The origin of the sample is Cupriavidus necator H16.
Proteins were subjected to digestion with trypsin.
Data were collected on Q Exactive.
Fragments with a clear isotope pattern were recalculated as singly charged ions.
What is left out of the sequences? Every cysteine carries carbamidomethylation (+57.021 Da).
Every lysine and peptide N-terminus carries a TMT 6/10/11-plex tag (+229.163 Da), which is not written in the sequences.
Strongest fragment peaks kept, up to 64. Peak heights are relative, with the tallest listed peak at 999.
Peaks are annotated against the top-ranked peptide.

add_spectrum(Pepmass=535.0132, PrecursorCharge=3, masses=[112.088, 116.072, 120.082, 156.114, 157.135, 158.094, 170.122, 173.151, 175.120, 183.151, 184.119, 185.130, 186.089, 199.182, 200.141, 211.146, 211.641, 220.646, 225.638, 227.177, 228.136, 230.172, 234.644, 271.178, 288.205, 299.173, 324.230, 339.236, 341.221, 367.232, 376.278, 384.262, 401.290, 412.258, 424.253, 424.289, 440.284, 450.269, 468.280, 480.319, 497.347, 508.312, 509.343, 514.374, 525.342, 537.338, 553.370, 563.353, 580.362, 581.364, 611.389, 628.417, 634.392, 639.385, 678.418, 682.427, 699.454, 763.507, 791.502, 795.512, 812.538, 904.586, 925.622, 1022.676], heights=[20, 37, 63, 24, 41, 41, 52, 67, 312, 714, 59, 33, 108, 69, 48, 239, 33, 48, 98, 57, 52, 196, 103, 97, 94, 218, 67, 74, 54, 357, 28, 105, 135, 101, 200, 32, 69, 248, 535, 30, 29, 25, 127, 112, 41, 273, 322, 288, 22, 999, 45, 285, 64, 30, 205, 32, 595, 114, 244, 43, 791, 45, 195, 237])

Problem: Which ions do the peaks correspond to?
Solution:
112.088	immonium R-17
157.135	internal-LA-28
158.094	y1-17
175.120	y1
183.151	internal-LP-28
184.119	b1^2+
185.130	internal-LA
186.089	internal-AN
199.182	internal-IL-28
200.141	internal-NL-28
211.146	internal-LP
225.638	b2-18^2+
227.177	internal-IL
228.136	internal-NL
230.172	tag ion
234.644	b2^2+
271.178	y2-17
288.205	y2
299.173	internal-LAN
324.230	internal-LPI
339.236	a1
341.221	internal-NLL
367.232	b1
384.262	y3-17
401.290	y3
412.258	internal-ILAN
440.284	a2
450.269	b2-18
468.280	b2
497.347	y4-17
514.374	y4
553.370	a3
563.353	b3-18
581.364	b3
611.389	y5-17
628.417	y5
678.418	b4
682.427	y6-17
699.454	y6
763.507	a5
791.502	b5
795.512	y7-17
812.538	y7
904.586	b6
925.622	y8
1022.676	y9

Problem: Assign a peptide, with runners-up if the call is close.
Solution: HTLPILANLLIR (confidence 0.99)

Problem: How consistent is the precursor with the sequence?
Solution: With a calculated m/z of 535.0134, the error comes to -0.4 ppm.

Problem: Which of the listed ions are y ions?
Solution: y1, y2, y3, y4, y5, y6, y7, y8 and y9.

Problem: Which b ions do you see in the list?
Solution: b1, b2, b3, b4, b5 and b6.